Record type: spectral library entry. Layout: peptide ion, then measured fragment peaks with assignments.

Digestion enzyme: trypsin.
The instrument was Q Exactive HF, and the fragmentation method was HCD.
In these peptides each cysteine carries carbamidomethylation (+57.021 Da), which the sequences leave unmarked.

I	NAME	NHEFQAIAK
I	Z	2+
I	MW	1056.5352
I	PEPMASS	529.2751
#1 110.072=16 = H immonium
#2 129.102=37 = y1-H2O
#3 130.086=17 = y1-NH3
#4 131.081=30
#5 136.076=11
#6 147.113=26 = y1
#7 157.134=77
#8 173.129=15
#9 175.119=38
#10 185.128=17
#11 201.124=11 = y2-NH3
#12 215.139=13
#13 218.150=19 = y2
#14 233.128=46
#15 235.083=16 = b2-NH3
#16 252.109=30 = b2
#17 261.123=12
#18 303.177=9
#19 359.240=12
#20 417.712=15
#21 430.277=100
#22 449.711=49
#23 472.254=12 = y8(2+)
#24 512.248=9
#25 546.848=12
#26 573.297=21
#27 574.302=24
#28 637.296=20
#29 638.299=22
#30 656.278=9 = b5
#31 677.397=10 = y6
#32 702.343=17
#33 710.289=10 = b6-NH3
#34 727.313=12 = b6
#35 736.360=14
#36 737.363=24
#37 801.366=23
#38 806.439=15 = y7
#39 834.421=23
#40 898.415=14
END
Probability correct: 0.99